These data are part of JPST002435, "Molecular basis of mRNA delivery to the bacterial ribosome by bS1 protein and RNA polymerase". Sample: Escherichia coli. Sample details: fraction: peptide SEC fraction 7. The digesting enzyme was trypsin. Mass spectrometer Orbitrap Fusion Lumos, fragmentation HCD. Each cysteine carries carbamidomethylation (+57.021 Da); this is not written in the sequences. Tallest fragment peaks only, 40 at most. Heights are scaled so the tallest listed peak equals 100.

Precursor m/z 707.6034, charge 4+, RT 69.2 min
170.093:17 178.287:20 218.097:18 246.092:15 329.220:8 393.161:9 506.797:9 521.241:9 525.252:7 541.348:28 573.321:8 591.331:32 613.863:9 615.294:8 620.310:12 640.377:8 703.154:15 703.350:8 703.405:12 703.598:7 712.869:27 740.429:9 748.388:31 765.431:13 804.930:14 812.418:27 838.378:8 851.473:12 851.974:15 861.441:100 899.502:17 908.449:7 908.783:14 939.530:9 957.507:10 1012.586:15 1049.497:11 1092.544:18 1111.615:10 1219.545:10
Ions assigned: [(521.241, "y5"), (620.310, "y6"), (1092.544, "y10"), (712.869, "y13 2+"), (748.388, "y14 2+"), (804.930, "y15 2+"), (812.418, "y22 3+"), (861.441, "y23 3+"), (246.092, "b2"), (393.161, "b3"), (1219.545, "b10"), (908.449, "b16-NH3 2+"), (218.097, "a2"), (703.350, "parent-NH3 4+"), (703.598, "parent-NH3 4+ 13C")]
Peptide: NMFIRPSDEELAGFKPDFIVMN[Deamidated]GAK - 85%
PTMs: deamidation on N22 | Elemental formula: C127H195N31O38S2 | Cleavages seen: 8 of 24 | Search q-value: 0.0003 | Source protein: Phosphoenolpyruvate carboxykinase (ATP) (pckA, Q8X733) | Location: 150-174 | Species: Escherichia coli | Observed mass: 2826.384 Da | Residues the ladder does not order: N1-M2, I4-E10, G13-K15, P16-I19, M21-K25